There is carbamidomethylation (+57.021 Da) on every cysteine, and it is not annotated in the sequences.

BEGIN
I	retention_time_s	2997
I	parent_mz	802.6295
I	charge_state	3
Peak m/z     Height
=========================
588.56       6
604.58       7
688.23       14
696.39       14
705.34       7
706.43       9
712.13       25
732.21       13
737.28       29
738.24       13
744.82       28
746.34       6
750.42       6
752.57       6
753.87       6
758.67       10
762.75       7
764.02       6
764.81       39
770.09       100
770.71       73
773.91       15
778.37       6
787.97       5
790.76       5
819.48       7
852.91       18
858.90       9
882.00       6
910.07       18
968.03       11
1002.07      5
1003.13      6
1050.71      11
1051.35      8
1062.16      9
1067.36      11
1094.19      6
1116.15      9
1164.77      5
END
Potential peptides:
1. SSMS[+79.9663]DDDVDS[+79.9663]EDELKMMIAK (leaning)
2. S[+79.9663]SMSDDDVDS[+79.9663]EDELKMMIAK (doubtful)
3. SS[+79.9663]MSDDDVDS[+79.9663]EDELKMMIAK (doubtful)
Assignments for the first candidate: y10^2 604.58, y11^2 688.23, y12-H3PO4^2 696.39, y18^3 744.82, precursor-H3PO4^3 770.09, y19^3 773.91, y15^2 910.07, y17-H3PO4^2 1002.07, y17^2 1050.71, y18-H3PO4^2 1067.36

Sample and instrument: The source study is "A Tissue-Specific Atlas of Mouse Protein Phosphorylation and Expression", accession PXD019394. Sample species: Mus musculus. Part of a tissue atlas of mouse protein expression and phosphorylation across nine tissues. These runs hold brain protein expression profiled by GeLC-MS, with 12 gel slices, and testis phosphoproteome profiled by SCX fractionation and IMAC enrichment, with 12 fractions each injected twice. Recorded for this sample: run type: fraction series; material: testis; extract: phosphopeptides, SCX-IMAC enrichment; fraction: 5. Protease for the digest: trypsin. Recorded with CID fragmentation (instrument: LTQ Orbitrap). MS2 resolution: low (0.5 m/z tolerance).